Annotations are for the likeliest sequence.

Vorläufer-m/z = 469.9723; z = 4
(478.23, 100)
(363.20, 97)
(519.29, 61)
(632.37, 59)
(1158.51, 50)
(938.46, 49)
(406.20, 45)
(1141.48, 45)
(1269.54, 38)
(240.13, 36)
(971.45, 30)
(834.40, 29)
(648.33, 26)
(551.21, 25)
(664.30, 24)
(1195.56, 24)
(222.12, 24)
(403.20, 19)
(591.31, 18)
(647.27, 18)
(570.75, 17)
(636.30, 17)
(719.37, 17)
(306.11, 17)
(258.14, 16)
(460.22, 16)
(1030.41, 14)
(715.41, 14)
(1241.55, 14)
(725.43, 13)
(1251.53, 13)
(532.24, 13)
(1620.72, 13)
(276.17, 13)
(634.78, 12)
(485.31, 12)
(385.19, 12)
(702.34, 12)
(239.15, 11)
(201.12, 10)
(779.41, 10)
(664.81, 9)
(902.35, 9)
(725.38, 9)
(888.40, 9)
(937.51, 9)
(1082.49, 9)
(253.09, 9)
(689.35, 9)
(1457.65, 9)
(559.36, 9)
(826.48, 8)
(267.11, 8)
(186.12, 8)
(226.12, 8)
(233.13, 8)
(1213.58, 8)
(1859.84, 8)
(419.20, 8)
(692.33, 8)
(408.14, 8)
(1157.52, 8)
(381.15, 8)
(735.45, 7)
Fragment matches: 276.17 y(2)+ +TR, 363.20 y(3)+ +S, 478.23 y(4)+ +D, 591.31 y(5)+ +L, 719.37 y(6)+ +Q, 834.40 y(7)+ +D, 971.45 y(8)+ +H, 1213.58 y(10)+ +LE, 664.81 y(11)++ +D, 1457.65 y(12)+ +E, 1620.72 y(13)+ +Y, 664.30 b(5)+, 1158.51 b(9)+, 460.22 y(4)-H2O+, 702.34 y(6)-NH3+, 1082.49 y(9)-H2O+, 239.15 b(2)-H2O+, 240.13 b(2)-NH3+, 403.20 b(3)-NH3+, 532.24 b(4)-NH3+, 647.27 b(5)-NH3+, 888.40 b(7)-H2O+, 1141.48 b(9)-NH3+, 570.75 b(9)-H2O++, 1269.54 b(10)-NH3+, 634.78 b(10)-H2O++, 636.30 a(5)+, 253.09 internal HD, 267.11 internal EH, 381.15 internal HDQ, 408.14 internal YED
Proposed peptide: QKYEDLEHDQLDSTR
Posterior probability: 0.99
Mods: none; Calculated mass: 1875.8599 Da; Matched intensity: 56%; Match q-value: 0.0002; Protein match: Transcription elongation factor SPT6 (SPT6, P23615); Taxon: Saccharomyces cerevisiae; Observed mass: 1875.860 Da; Order not shown by the fragments: Q1-K2, L6-E7, T14-R15

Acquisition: Species sampled: Saccharomyces cerevisiae. Recorded for this sample: material: affinity pull-down eluate. The proteins were cleaved with trypsin. Acquisition instrument: Orbitrap Fusion Lumos. Fragments with a clear isotope pattern were recalculated as singly charged ions.